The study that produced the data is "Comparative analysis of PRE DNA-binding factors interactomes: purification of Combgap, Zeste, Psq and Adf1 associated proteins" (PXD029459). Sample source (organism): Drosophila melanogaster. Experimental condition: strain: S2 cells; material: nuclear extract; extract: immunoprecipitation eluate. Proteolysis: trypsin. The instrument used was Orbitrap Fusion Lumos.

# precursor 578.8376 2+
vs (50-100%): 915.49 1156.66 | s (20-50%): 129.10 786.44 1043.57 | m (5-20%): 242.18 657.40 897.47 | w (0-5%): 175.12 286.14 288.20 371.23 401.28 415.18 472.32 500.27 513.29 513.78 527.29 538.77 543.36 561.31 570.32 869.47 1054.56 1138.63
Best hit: LKEENAALIR - confident, 99%
Calculated mass: 1155.6612 Da | Backbone bonds with an ion: 9 of 9 | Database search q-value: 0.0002 | Neutral mass: 1155.661 Da | Residues the ladder does not order: none
Labelled peaks: 175.12: y1, 242.18: b2, 288.20: y2, 371.23: b3, 401.28: y3, 472.32: y4, 500.27: b4, 513.29: y9-H2O 2+, 513.78: y9-NH3 2+, 543.36: y5, 570.32: prec-NH3 2+, 657.40: y6, 786.44: y7, 869.47: b8, 897.47: y8-H2O, 915.49: y8, 1043.57: y9, 1156.66: prec